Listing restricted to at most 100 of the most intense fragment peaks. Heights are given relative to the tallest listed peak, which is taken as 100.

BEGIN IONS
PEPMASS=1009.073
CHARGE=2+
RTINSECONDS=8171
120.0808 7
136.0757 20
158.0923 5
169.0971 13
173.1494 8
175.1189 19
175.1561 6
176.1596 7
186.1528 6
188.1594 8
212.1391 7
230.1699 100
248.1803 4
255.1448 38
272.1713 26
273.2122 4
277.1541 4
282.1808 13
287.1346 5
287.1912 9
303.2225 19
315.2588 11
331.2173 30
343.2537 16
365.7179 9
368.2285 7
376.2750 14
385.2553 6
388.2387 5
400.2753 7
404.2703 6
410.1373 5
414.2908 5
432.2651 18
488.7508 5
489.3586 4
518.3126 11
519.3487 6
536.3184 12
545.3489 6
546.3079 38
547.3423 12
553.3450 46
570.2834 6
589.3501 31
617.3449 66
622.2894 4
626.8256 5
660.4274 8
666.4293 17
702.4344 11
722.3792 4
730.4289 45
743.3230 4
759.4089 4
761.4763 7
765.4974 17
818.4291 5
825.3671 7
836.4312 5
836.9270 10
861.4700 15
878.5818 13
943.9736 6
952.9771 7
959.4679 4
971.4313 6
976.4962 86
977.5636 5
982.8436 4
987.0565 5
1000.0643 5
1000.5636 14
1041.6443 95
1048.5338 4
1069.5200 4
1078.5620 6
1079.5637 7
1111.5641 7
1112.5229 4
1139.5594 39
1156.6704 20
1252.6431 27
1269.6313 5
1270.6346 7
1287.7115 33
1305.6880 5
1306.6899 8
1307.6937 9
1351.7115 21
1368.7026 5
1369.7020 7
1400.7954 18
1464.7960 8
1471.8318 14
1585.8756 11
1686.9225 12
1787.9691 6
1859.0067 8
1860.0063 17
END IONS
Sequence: (tmt)-TTNAIMDYIVLPALPR 99%
Bond coverage: 14 of 15
Protein match: Diphthine--ammonia ligase (Dph6, Q8MRI4)
Position in protein: 691-706
Organism: Drosophila melanogaster
Precursor neutral mass: 2016.131 Da
Explained peaks:
136.0757 imm Y
158.0923 y1-NH3
169.0971 internal PA
175.1189 y1
230.1699 tag ion
255.1448 y2-NH3
272.1713 y2
277.1541 internal YI
282.1808 internal LPA
287.1346 internal TNA
303.2225 a1
331.2173 b1
368.2285 y3-NH3
385.2553 y3
404.2703 a2
410.1373 internal MDY
432.2651 b2
518.3126 a3
536.3184 y5-NH3
546.3079 b3
553.3450 y5
589.3501 a4
617.3449 b4
666.4293 y6
702.4344 a5
730.4289 b5
765.4974 y7
861.4700 b6
878.5818 y8
959.4679 b7-NH3
976.4962 b7
1000.0643 precursor-H2O^2
1000.5636 precursor-NH3^2
1041.6443 y9
1111.5641 a8
1139.5594 b8
1156.6704 y10
1252.6431 b9
1287.7115 y11
1351.7115 b10
1400.7954 y12
1464.7960 b11
1471.8318 y13
1585.8756 y14
1686.9225 y15

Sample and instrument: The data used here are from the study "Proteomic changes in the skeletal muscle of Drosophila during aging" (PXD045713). Taxonomy: Drosophila melanogaster. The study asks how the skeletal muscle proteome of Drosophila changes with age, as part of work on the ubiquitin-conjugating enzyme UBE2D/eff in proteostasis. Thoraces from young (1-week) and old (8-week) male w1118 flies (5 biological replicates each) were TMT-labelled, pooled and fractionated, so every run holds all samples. Sample conditions: run type: fraction series; strain: w1118; material: thorax (skeletal muscle), male; mixed conditions: age 1 week and 8 weeks; fraction: 11. Protein digestion was performed with trypsin. Recorded with HCD fragmentation (instrument: Orbitrap Fusion).